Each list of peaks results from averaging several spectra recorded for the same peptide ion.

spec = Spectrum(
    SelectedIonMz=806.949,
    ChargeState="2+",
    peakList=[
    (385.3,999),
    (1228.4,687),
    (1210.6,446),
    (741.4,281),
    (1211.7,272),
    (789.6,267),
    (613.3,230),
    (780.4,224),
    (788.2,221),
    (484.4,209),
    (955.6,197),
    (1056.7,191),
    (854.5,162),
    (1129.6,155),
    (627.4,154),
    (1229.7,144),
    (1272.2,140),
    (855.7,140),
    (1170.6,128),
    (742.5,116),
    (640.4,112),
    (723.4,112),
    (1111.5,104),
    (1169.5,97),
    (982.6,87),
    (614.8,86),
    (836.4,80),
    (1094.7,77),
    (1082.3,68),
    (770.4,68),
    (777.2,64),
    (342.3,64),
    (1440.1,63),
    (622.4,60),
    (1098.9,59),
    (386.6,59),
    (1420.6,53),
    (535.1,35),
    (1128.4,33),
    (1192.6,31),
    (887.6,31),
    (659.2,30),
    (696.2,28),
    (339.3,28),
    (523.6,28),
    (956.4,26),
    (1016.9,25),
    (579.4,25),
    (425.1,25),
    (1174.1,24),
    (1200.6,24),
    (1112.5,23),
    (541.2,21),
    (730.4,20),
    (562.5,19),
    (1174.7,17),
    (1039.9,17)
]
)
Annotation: y3+ = 385.3, y4+ = 484.4, y5+ = 613.3, y6+ = 741.4, y7+ = 854.5, y8+ = 955.6, y9+ = 1056.7, y10+ = 1170.6, b3+ = 342.3, b10+ = 1129.6, y6-H2O+ = 723.4, y11-H2O++ = 627.4, b4-H2O+ = 425.1, b6-H2O+ = 640.4, b9-H2O+ = 982.6, b10-H2O+ = 1111.5, b11-H2O+ = 1210.6, a11+ = 1200.6, y6+ isotope = 742.5, y8+ isotope = 956.4, b11-H2O+ isotope = 1211.7
Possible sequences: {"ELVTNTTLQEVPLR": 0.99}
Formula: C70H121N19O24
Theoretical neutral mass: 1611.8832 Da
Source protein: Hydroxamate-type ferrichrome siderophore peptide synthetase (sib1, Q9P7T1)
Position in protein: 4609-4622
Species: Schizosaccharomyces pombe

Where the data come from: Organism of origin: Schizosaccharomyces pombe. Fragmentation | CID. MS2 resolution: low (0.5 m/z tolerance).